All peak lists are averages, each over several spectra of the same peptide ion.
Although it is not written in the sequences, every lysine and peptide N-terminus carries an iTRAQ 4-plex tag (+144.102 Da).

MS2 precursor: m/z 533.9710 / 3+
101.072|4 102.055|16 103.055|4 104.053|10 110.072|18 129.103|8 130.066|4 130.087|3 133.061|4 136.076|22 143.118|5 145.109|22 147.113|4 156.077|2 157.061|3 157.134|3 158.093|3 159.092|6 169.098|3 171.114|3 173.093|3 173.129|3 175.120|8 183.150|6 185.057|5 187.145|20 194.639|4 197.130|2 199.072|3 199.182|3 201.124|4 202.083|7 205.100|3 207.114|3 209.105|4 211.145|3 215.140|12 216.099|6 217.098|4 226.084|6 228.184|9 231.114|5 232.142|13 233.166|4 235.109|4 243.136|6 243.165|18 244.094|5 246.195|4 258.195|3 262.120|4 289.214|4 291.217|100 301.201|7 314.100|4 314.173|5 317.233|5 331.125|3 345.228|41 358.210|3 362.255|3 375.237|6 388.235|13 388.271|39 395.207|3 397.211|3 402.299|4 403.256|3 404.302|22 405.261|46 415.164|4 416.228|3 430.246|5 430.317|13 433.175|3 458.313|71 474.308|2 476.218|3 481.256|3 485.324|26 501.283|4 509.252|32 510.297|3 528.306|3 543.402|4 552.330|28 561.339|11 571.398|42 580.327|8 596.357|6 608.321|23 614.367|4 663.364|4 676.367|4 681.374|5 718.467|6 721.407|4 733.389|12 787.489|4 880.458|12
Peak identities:
  291.217 y1 +K
  405.261 y2 +N
  552.330 y3 +F
  681.374 y4 +E
  232.142 b1 +S
  345.228 b2 +I
  458.313 b3 +I
  571.398 b4 +L
  718.467 b5 +F
  388.235 y2-NH3
  663.364 y4-H2O
  787.489 b6-H2O
  317.233 a2
  430.317 a3
  543.402 a4
  202.083 SN internal
  207.114 FS-CO internal
  216.099 NE-CO internal
  217.098 FS-H2O internal
  226.084 NE-H2O internal
  235.109 FS internal
  244.094 NE internal
  262.120 FN internal
  331.125 SNE internal
  102.055 imm(E)
  145.109 tag ion
Possible sequences:
  SIILFSNEFNK (confidence 99%)
Mods: only the fixed ones | Matched intensity: 48% | Bonds covered: 9 of 10 | Order not fixed by the main ion series: S6-N7

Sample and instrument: The sample analysed here came from Plasmodium falciparum. Fragmentation technique: HCD.